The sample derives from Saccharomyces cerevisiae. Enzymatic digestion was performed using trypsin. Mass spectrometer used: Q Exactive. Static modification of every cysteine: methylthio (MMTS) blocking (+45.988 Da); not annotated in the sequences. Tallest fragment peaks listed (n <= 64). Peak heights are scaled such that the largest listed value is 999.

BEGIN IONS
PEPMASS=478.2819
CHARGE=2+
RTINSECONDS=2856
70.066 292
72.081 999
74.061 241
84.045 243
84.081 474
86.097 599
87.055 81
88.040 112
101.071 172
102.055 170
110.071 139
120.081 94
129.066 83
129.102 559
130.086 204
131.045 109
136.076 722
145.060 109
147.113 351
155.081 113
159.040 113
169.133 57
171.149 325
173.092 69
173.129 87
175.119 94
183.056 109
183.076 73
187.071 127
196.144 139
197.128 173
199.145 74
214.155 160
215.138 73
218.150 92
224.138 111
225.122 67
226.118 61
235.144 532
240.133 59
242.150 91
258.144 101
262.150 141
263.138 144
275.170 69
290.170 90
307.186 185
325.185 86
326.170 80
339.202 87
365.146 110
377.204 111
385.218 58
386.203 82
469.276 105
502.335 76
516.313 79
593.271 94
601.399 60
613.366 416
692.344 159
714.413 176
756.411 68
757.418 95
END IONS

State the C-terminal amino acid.
K, lysine.

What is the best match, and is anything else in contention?
QLTPLQQK
Probability: 99%

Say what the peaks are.
147.11 y1+ | 275.17 y2+ | 516.31 y4+ | 613.37 y5+ | 307.19 y5++ | 714.41 y6+ | 242.15 b2+ | 129.10 y1-H2O+ | 130.09 y1-NH3+ | 258.14 y2-NH3+ | 385.22 y3-H2O+ | 386.20 y3-NH3+ | 224.14 b2-H2O+ | 225.12 b2-NH3+ | 325.19 b3-H2O+ | 326.17 b3-NH3+ | 101.07 a1+ | 214.16 a2+ | 469.28 precursor-H2O++ | 339.20 PLQ internal | 70.07 imm. P | 74.06 imm. T | 84.05 imm. Q-NH3 | 84.08 imm. K-NH3 | 86.10 imm. L/I

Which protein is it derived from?
25S rRNA (adenine(645)-N(1))-methyltransferase (RRP8, P38961), residues 109 to 116.

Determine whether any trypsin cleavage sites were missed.
No, none.